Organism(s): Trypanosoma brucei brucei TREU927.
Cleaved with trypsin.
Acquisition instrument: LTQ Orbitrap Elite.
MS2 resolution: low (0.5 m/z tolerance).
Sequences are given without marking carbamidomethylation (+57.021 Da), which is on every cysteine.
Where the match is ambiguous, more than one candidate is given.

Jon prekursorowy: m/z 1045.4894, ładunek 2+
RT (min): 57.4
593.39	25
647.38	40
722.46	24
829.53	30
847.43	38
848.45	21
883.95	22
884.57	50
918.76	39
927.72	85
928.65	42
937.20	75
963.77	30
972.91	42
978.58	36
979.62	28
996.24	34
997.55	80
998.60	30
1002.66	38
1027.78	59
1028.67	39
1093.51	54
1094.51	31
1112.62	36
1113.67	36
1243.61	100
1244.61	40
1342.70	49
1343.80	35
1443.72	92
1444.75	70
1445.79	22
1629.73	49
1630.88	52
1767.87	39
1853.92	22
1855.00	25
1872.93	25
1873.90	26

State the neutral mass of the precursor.
It is 2088.964 Da, since (m/z − 1.00728) × 2 gives that value.

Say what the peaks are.
593.39 → y5
722.46 → y6
997.55 → y8
1112.62 → y9
1243.61 → y10
1342.70 → y11
1443.72 → y12
1629.73 → y13
883.95 → y14++
1853.92 → y15
927.72 → y15++
996.24 → y16++
647.38 → b5
847.43 → b7
978.58 → b8
1093.51 → b9
1872.93 → b15
937.20 → b15++
829.53 → b7-H2O
848.45 → b7 iso1
979.62 → b8 iso1
998.60 → y8 iso1
1094.51 → b9 iso1
1244.61 → y10 iso1
1343.80 → y11 iso1
1444.75 → y12 iso1
1630.88 → y13 iso1
1855.00 → y15 iso1
1873.90 → b15 iso1

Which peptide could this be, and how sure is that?
VHSHWTVMDFQEFLDAK
Estimated probability: 99%

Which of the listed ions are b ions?
b5, b7, b8, b9 and b15.